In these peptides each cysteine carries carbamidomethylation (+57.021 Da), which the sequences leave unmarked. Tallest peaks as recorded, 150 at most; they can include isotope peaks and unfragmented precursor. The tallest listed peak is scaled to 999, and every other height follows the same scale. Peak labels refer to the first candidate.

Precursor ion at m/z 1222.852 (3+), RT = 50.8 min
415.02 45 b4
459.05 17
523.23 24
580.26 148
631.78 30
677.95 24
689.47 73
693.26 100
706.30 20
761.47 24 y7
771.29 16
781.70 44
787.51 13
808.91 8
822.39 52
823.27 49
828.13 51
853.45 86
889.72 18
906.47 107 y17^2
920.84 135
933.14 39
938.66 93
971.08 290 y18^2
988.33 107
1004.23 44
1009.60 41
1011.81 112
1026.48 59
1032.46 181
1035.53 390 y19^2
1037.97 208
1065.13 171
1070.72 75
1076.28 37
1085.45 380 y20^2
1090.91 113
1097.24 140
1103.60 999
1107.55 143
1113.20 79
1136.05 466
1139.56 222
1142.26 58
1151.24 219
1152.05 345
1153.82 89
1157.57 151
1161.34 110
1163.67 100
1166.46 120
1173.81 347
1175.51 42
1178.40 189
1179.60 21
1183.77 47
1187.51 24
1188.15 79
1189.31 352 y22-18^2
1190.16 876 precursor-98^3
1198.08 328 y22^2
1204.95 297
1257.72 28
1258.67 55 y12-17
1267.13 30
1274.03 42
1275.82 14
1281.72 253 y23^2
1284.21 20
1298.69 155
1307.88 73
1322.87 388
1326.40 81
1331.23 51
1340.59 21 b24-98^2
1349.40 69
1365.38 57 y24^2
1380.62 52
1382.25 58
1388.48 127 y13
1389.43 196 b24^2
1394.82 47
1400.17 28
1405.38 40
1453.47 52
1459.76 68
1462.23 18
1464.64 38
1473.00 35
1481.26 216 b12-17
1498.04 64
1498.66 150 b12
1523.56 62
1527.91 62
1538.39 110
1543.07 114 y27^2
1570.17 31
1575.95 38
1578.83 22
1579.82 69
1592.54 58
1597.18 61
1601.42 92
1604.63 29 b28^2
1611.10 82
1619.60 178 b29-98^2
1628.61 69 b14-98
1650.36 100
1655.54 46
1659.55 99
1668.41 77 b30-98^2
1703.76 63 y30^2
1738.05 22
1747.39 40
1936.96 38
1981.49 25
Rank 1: EMPGS[Phospho]NIES[Phospho]S[Phospho]PEVEERPAVLSALDQSQSQPSK
Confidence in the match: high
PTMs: phosphorylation on S5, phosphorylation on S9 and phosphorylation on S10
Molecular formula: C142H235N40O65P3S
Calculated mass: 3665.5247 Da
Share of listed intensity explained: 33%
Bonds covered: 14 of 31
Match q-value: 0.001
Protein's organism: Mus musculus
Measured neutral mass: 3665.534 Da
Order not shown by the fragments: E1-M2, P3-G4, N6-E8, P11-E12, R16-V19, L20-D24, S26-S28, Q29-K32

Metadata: Organism of origin: Mus musculus. Protein digestion was performed with trypsin. The fragmentation method was CID, and the measurements were made on LTQ Orbitrap. Fragment tolerance: 0.5 m/z.